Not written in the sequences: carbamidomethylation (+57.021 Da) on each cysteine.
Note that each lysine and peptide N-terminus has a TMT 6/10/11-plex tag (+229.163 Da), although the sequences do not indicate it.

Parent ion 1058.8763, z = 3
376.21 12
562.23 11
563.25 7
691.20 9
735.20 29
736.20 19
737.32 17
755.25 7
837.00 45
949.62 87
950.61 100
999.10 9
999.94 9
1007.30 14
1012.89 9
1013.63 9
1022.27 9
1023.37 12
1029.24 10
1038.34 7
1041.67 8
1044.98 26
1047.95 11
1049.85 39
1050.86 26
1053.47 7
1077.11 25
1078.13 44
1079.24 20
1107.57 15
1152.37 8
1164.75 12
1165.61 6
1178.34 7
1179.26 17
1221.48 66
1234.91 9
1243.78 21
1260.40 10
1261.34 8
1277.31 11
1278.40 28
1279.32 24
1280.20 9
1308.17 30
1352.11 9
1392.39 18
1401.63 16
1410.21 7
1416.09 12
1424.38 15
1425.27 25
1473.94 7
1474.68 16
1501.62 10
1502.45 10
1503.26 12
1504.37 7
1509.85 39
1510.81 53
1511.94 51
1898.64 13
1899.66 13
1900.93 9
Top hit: VCMDLNDTVPEYKETTEESVK (99%)
Mods: only the fixed ones | Molecular formula: C128[13C]12H227N28[15N]3O47S2 | Calculated monoisotopic mass: 3173.6081 Da | Precursor error: -0.3 ppm | Explained intensity: 22% | Bonds covered: 11 of 20 | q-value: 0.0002 | Residues whose order the peaks leave open: V1-M3, L5-N6, V9-Y12, T15-E17, S19-V20
Fragment matches: y1 at 376.21, y3 at 562.23, y4 at 691.20, y9 2+ at 755.25, y13 2+ at 999.10, y14 2+ at 1049.85, y15 2+ at 1107.57, y18 2+ at 1278.40, b4 at 735.20, b13 2+ at 1012.89, b14 2+ at 1077.11, y12 2+ or y20 3+ at 949.62

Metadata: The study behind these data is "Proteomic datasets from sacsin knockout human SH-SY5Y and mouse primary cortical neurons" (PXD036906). Taxon: Mus musculus. Protease used: trypsin. Fragmented using CID. Fragment masses are of low resolution, good to about 0.5 m/z.